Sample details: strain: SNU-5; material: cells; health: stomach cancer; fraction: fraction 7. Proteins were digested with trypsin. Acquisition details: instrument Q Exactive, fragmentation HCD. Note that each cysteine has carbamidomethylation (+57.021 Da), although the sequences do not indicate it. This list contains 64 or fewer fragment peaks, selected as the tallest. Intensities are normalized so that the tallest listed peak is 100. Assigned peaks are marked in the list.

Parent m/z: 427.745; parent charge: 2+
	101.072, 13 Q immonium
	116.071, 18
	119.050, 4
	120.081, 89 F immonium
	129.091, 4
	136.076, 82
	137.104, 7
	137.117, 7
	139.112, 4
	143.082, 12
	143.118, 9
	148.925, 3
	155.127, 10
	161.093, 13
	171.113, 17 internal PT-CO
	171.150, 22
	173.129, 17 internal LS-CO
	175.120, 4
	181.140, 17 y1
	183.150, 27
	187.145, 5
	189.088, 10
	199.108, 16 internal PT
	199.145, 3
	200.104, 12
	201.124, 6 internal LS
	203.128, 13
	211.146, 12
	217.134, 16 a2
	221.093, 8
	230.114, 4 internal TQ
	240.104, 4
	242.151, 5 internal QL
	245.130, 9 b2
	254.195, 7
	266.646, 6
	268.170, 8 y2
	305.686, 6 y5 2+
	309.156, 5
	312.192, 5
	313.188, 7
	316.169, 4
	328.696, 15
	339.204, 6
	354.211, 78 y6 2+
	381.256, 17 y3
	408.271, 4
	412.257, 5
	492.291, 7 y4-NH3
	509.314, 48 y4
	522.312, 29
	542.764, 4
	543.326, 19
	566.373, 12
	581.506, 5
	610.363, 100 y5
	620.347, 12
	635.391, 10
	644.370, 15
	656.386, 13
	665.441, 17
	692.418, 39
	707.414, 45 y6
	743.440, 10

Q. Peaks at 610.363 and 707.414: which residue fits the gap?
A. Between the peaks lies a gap of 97.051, matching proline (P), for which the residue mass is 97.053.

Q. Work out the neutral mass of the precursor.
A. It comes to 853.475 Da, via (m/z − 1.00728) × 2.

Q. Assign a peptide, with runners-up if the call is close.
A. FPTQLSR[Label:13C(6)] - confident

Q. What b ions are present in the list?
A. b2.

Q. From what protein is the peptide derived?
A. WD40 repeat-containing protein SMU1 (SMU1, Q2TAY7), residues 201 to 207.